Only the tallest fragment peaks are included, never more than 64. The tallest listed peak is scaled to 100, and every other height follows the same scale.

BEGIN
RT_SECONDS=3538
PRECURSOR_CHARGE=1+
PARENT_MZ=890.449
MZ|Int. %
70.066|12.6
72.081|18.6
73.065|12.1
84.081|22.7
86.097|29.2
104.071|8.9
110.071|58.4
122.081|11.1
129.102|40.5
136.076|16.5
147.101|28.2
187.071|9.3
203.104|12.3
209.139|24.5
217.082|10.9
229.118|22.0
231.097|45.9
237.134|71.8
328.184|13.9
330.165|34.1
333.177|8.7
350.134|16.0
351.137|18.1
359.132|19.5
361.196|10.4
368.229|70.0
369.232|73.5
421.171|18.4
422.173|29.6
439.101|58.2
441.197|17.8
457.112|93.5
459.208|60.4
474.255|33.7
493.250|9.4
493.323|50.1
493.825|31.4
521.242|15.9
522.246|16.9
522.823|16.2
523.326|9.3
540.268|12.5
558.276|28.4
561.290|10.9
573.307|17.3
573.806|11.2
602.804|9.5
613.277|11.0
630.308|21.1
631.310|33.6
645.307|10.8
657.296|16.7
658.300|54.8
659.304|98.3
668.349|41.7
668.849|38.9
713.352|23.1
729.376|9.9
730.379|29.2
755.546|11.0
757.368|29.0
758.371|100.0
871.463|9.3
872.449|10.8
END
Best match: TEVEVSNL (99%)
Mods: none | Monoisotopic mass: 889.4393 Da | Share of listed intensity explained: 16% | Source protein: Anillin (ANLN, Q9NQW6) | Location: 75-82 | Neutral mass: 889.442 Da
Fragment annotation: y3 333.177, y5 561.290, b2 231.097, b3 330.165, b4 459.208, b5 558.276, b6 645.307, b4-H2O 441.197, b5-H2O 540.268, a2 203.104, V immonium 72.081, L/I immonium 86.097

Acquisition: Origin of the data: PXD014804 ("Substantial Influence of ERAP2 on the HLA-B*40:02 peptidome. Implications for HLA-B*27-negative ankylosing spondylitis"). The sample analysed here came from Homo sapiens. Experimental condition: strain: HMy2.C1R transfected with HLA-B*40:02; material: B lymphoblastoid cells; extract: HLA class I-bound peptides (W6/32 immunoaffinity, acid elution). Digestion enzyme: none used. For these measurements the instrument was Q Exactive and fragmentation was done by HCD.